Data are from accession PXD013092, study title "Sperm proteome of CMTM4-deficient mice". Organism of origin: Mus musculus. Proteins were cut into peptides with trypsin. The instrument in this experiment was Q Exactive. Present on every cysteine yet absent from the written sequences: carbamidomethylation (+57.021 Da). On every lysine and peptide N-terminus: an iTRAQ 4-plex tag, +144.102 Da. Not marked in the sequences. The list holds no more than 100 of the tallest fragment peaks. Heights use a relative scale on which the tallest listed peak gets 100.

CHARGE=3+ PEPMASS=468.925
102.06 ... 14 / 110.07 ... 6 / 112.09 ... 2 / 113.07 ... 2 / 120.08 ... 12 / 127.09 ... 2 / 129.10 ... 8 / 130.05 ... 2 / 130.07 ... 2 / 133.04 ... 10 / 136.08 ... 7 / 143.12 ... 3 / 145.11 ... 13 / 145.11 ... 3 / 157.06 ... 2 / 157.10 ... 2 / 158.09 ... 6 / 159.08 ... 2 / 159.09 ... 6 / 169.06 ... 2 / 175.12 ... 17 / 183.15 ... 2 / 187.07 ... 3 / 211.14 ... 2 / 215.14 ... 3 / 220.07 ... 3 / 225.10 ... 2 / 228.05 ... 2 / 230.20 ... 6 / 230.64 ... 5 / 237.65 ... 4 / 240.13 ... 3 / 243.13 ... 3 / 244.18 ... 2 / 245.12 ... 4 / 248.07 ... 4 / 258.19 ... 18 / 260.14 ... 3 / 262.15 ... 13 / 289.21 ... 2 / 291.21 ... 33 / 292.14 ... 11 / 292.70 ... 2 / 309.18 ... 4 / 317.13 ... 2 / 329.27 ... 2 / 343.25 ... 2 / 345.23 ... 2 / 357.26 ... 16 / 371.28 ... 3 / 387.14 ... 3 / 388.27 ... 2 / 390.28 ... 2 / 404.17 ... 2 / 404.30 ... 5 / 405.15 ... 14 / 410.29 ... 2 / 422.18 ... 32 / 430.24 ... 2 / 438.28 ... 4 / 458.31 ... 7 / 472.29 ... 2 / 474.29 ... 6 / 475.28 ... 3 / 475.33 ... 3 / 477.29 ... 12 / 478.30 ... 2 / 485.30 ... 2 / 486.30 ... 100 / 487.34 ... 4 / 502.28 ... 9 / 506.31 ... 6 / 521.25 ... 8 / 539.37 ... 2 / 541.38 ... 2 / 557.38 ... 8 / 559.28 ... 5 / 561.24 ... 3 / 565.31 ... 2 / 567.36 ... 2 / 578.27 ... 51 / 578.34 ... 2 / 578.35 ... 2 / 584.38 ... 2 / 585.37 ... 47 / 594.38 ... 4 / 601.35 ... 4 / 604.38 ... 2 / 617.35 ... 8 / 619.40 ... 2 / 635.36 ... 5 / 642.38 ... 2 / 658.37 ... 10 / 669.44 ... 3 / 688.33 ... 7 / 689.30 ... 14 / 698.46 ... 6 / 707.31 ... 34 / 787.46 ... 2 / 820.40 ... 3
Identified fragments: 486.30 (b3); 578.27 (y5); 585.37 (b4); 707.31 (y6); 422.18 (y3); 258.19 (b1); 175.12 (y1); 357.26 (b2); 405.15 (y3-17); 689.30 (y6-18); 102.06 (immonium E); 262.15 (y2); 145.11 (intact tag); 133.04 (immonium C(cam)); 521.25 (y4); 129.10 (internal GV-28); 557.38 (a4); 458.31 (a3); 158.09 (y1-17); 230.20 (a1); 698.46 (b5); 248.07 (internal CS); 245.12 (y2-17); 215.14 (internal LE-28); 820.40 (y7); 243.13 (internal LE); 187.07 (internal EG); 220.07 (internal CS-28); 561.24 (y5-17); 317.13 (internal GVC); 329.27 (a2); 169.06 (internal EG-18); 567.36 (b4-18); 157.10 (internal GV); 112.09 (immonium R-17); 159.08 (internal EG-28); 404.17 (y3-18)
ID: LVEVLEGVCSR - high
Modified residues: only the fixed ones
Formula: C57[13C]3H105N16[15N]O19S
Calculated monoisotopic mass: 1403.7564 Da
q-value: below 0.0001
From protein: Protein disulfide isomerase Creld1 (Creld1, Q91XD7)
Position in protein: 90-100
Taxon: Mus musculus
Precursor neutral mass: 1403.753 Da